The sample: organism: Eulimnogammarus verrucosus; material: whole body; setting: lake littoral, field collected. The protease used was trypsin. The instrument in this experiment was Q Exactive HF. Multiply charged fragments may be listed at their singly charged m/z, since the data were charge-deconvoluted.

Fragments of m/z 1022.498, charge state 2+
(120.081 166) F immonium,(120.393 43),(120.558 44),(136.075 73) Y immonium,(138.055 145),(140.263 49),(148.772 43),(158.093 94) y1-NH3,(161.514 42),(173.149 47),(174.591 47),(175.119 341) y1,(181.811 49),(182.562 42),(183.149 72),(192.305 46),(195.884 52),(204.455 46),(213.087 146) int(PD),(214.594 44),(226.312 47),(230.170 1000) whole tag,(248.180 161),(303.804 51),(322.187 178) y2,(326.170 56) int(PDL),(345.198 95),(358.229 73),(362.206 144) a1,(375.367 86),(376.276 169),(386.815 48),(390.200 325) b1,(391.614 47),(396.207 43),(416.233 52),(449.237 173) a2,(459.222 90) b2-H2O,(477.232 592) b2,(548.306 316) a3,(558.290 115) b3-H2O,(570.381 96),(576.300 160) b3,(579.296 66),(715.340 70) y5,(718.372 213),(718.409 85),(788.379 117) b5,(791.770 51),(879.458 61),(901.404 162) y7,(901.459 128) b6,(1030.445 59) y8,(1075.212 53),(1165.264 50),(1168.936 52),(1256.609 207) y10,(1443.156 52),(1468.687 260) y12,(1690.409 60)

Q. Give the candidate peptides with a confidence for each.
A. [TMT6plex]-C[Carbamidomethyl]SVPDLIEGETYEFR [very strong, 99%]

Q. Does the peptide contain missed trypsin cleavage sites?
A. None.

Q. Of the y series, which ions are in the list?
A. y1, y2, y5, y7, y8, y10 and y12.